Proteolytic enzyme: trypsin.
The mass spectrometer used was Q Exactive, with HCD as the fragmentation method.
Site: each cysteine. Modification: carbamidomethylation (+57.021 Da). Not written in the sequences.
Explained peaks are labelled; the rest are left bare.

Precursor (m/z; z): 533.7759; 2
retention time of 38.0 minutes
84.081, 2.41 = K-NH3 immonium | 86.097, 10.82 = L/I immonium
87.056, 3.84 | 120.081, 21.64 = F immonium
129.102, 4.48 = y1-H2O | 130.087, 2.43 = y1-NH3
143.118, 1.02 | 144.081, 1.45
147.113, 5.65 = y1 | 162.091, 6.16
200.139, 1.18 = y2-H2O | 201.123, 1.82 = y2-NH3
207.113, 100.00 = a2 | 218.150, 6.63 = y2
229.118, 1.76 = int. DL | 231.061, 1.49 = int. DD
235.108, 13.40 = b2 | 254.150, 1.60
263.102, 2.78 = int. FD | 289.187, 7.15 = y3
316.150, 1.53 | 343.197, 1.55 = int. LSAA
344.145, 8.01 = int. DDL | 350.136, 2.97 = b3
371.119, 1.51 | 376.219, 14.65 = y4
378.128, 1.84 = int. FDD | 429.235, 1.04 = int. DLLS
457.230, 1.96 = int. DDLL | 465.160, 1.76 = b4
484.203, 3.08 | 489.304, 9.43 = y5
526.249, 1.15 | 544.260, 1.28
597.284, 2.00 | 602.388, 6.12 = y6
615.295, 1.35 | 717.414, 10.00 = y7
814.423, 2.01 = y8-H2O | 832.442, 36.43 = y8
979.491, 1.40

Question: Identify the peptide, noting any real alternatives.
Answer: SFDDLLSAAK
Reliability: 99%

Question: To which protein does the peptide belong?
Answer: DUF4366 domain-containing protein (ANACAC_03697, B0MJ85, Anaerostipes caccae), residues 3 to 12.

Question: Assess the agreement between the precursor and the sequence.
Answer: The theoretical value, m/z 533.7744, yields a relative error of +2.8 ppm.

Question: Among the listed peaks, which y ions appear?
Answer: y1, y2, y3, y4, y5, y6, y7 and y8.

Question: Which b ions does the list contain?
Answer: b2, b3 and b4.